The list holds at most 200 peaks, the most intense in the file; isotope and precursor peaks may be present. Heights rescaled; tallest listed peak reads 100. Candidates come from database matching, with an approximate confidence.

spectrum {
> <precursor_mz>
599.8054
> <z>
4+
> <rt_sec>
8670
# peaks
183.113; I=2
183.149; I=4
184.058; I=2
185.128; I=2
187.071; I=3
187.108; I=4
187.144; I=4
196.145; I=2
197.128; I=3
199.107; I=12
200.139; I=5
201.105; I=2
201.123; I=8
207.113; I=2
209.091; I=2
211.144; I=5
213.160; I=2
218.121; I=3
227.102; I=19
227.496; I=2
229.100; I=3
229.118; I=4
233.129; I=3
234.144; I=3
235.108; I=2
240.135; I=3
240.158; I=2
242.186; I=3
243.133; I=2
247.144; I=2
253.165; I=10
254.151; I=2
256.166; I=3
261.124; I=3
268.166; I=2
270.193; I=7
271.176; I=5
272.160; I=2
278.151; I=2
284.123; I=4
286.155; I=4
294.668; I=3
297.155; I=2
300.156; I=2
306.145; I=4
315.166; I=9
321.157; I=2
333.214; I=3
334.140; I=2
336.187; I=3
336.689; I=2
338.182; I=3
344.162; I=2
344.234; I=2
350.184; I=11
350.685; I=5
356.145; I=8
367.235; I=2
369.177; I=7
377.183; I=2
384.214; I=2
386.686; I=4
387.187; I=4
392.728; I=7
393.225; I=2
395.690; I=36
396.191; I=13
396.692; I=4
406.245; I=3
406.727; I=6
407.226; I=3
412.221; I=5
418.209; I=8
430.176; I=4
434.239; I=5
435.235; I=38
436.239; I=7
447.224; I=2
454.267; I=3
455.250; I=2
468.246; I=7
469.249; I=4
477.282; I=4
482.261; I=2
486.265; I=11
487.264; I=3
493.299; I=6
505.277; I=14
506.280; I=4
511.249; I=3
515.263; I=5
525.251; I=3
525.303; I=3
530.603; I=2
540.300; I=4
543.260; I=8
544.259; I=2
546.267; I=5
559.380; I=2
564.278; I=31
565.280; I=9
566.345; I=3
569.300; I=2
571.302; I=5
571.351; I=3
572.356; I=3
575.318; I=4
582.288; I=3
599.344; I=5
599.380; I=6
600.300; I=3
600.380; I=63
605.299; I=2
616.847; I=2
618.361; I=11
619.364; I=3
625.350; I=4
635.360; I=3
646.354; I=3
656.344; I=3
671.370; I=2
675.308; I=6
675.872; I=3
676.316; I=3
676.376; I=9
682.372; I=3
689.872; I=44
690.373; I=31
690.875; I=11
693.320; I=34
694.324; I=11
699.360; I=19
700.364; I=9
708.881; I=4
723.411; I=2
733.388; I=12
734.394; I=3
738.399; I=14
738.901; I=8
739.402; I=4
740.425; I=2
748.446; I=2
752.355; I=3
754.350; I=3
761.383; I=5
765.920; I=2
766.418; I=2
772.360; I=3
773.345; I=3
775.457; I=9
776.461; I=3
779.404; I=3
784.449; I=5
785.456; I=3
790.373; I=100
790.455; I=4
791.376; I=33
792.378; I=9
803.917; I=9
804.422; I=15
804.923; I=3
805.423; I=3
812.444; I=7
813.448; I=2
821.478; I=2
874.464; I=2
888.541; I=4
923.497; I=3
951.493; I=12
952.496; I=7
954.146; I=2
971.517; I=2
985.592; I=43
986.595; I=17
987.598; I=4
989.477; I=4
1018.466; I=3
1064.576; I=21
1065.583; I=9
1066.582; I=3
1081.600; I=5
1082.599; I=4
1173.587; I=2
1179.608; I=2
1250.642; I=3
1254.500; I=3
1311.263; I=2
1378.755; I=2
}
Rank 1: KAAYAIDAFLKGEPMPEEPYR (99%)
Modifications: none; Calculated mass: 2395.1882 Da; Precursor mass error: +1.8 ppm; Bonds covered: 17 of 20; Observed mass: 2395.192 Da; Stretches of unproven order: K1-A2, K11-G12, Y20-R21
Identified fragments:
mz,ion
790.373,y6
689.872,b13++
435.235,y3
395.690,y6++
693.320,y5
791.376,y6 13C
690.373,b13++ 13C
564.278,y4
1064.576,b10
227.102,EP internal
804.422,b8
505.277,b5
738.399,b14++
396.191,y6++ 13C
733.388,b7
199.107,EP-CO internal
951.493,b9
694.324,y5 13C
618.361,b6
690.875,b13++ 13C2
253.165,b3-H2O
315.166,KGE internal
803.917,b15++
1065.583,b10 13C
792.378,y6 13C2
565.280,y4 13C
738.901,b14++ 13C
201.123,ID-CO internal
418.209,y3-NH3
356.145,PEE internal
436.239,y3 13C
952.496,b9 13C
675.308,y5-H2O
271.176,b3
546.267,y4-H2O
434.239,b4
412.221,KGEP internal
200.139,b2
477.282,a5
229.118,ID internal
625.350,b12++
506.280,b5 13C
306.145,AAY internal
739.402,b14++ 13C2
396.692,y6++ 13C2
386.686,y6-H2O++
284.123,GEP internal
229.100,PM internal
187.071,DA internal
772.360,y6-H2O
773.345,y6-NH3
1018.466,y8
218.121,y3++
923.497,a9
619.364,b6 13C
805.423,b8 13C
734.394,b7 13C
338.182,y2
676.316,y5-H2O 13C
233.129,PY-CO internal
261.124,PY internal
242.186,LK internal
1066.582,b10 13C2
406.245,a4
183.113,b2-NH3
207.113,AY-CO internal
321.157,y2-NH3
447.224,IDAF internal
254.151,b3-NH3
334.140,DAF internal
201.105,PM-CO internal
377.183,AAYA internal
185.128,AI internal
235.108,AY internal
297.155,KGE-H2O internal
300.156,AID internal
209.091,EP-H2O internal
Probably mixed in: LRPGM(+15.99)QIPLSELVTVK, charge 3, m/z 599.68; its peaks: b2 270.193, y5 559.380, b5 571.302, b6 699.360, y7 775.457, b7 812.444, y8 888.541, y9 985.592

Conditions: The biological source of the sample is Chlorobaculum tepidum TLS. Conditions of this sample: material: whole cell lysate; time: 20 hours post incubation. The peptides result from digestion with trypsin. Fragmentation | HCD.